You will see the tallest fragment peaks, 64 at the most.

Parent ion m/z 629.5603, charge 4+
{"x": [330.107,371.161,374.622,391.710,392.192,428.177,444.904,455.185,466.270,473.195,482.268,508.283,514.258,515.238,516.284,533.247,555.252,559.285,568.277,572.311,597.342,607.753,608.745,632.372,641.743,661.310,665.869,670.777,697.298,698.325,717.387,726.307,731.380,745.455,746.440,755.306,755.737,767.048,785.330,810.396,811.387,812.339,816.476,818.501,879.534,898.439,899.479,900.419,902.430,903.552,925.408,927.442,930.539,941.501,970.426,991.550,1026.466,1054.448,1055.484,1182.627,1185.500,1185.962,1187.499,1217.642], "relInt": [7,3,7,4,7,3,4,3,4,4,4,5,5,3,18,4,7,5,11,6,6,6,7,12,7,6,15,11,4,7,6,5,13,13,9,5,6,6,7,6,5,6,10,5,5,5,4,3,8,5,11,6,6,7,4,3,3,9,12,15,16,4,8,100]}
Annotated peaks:
mz,ion
568.277,b5
572.311,y10-NH3++
632.372,y5
665.869,y12++
731.380,y13++
745.455,y6
767.048,y20+++
810.396,b7
925.408,b8
930.539,y8
1026.466,a9
1054.448,b9
1185.500,b10
1217.642,y11
Best match: SEITHELDEMIGETNALTDIKR [probable, 90%]
Modified residues: none; Molecular formula: C105H175N29O40S; Theoretical neutral mass: 2514.2272 Da; Share of listed intensity explained: 43%; Backbone bonds with an ion: 10 of 21; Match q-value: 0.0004; Source protein: Tektin-3 (Tekt3, Q6X6Z7); Position in protein: 158-179; Taxon: Mus musculus; Neutral mass: 2514.212 Da

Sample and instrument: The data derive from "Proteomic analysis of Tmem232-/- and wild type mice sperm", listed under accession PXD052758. Sampled organism(s): Mus musculus. Experimental condition: material: sperm from caudal epididymis; time: 8 weeks old; multiplexed genotypes: Tmem232 knockout and wild type. Digested with trypsin. MS/MS acquired on timsTOF Pro. Processing: isotope clusters collapsed and converted to charge 1; other peaks left as measured.